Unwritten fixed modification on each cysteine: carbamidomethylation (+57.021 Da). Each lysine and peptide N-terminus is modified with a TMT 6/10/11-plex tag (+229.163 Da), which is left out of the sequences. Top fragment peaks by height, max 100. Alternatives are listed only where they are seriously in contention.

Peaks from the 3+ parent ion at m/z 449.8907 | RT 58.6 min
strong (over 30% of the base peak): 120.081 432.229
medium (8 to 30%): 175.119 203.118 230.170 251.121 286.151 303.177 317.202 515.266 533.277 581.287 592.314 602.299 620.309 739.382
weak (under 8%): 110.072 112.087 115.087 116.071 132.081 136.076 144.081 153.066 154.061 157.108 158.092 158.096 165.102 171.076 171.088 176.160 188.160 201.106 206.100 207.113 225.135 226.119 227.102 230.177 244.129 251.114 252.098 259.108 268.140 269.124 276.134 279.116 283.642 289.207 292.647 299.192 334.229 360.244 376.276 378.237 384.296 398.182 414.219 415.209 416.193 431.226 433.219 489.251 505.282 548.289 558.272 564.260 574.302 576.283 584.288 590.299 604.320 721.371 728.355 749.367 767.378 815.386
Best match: SDTSFMFQR
How sure: very strong
Mods: only the fixed ones
Chemical formula: C56[13C]4H91N14[15N]O18S
Error: +0.8 ppm
Source protein: Annexin A4 (ANXA4, P09525)
Protein positions: 142-150
Protein's organism: Homo sapiens
Measured neutral mass: 1346.650 Da
Peak annotations: {"Imm-R-NH3": 112.087, "Imm-F": 120.081, "y1-H2O": 157.108, "y1-NH3": 158.092, "y1": 175.119, "cleaved tag": 230.170, "internal FM-CO": 251.121, "internal FQ": 276.134, "internal FM": 279.116, "y2-NH3": 286.151, "a1": 289.207, "y2": 303.177, "b1": 317.202, "b2-H2O": 414.219, "b2": 432.229, "y3-NH3": 433.219, "a3": 505.282, "b3-H2O": 515.266, "b3": 533.277, "y4-NH3": 564.260, "y4": 581.287, "a4": 592.314, "b4-H2O": 602.299, "b4": 620.309, "y5": 728.355, "a5": 739.382, "b5-H2O": 749.367, "b5": 767.378, "y6": 815.386}

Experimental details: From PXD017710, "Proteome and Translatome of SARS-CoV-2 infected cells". In terms of species, the sample is from Homo sapiens. Conditions of this sample: run type: fraction series; material: cells; fraction: 5. Protease for the digest: trypsin. Measured on Q Exactive HF (HCD).